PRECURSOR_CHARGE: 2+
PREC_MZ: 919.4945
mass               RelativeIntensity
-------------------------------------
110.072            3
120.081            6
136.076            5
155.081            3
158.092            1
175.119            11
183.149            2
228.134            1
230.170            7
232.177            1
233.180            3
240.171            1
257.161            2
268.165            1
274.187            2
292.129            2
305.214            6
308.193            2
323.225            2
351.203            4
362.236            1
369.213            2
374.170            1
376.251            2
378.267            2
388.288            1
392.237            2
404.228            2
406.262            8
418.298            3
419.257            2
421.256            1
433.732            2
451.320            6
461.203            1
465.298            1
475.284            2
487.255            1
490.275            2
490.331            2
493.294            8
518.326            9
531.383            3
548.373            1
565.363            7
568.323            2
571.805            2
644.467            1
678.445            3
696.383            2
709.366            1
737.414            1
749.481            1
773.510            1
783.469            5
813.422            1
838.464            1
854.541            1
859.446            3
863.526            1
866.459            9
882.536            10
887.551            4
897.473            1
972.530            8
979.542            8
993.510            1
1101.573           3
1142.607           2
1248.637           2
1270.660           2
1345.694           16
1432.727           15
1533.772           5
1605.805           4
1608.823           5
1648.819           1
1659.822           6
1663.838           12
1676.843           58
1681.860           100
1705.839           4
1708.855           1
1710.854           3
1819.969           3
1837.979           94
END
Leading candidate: (tmtpro)-TSPFELYQFFVR
Conf.: near certain
Modifications: a TMTpro tag on the N-terminus
Chemical formula: C83[13C]7H129N17[15N]2O22
Bonds covered: 11 of 11
Fragment ions: 120.081 = immonium F; 136.076 = immonium Y; 158.092 = y1-NH3; 175.119 = y1; 257.161 = y2-NH3; 274.187 = y2; 305.214 = cleaved tag; 374.170 = PFE internal; 378.267 = a1; 404.228 = y3-NH3; 406.262 = b1; 421.256 = y3; 461.203 = SPFE internal; 465.298 = a2; 475.284 = b2-H2O; 487.255 = PFEL internal; 493.294 = b2; 568.323 = y4; 696.383 = y5; 737.414 = b4; 838.464 = a5; 859.446 = y6; 866.459 = b5; 972.530 = y7; 979.542 = b6; 1101.573 = y8; 1142.607 = b7; 1248.637 = y9; 1270.660 = b8; 1345.694 = y10; 1432.727 = y11; 1837.979 = prec

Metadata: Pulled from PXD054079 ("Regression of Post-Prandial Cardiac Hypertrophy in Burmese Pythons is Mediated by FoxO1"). Species sampled: Python bivittatus. Conditions of this sample: material: heart ventricle tissue; mixed: pooled feeding timepoints (TMT multiplex). Digestion of the proteins employed trypsin. The spectra were recorded on Q Exactive HF-X. The peak lists were processed by MaxQuant, which moves fragments of known charge to their 1+ m/z.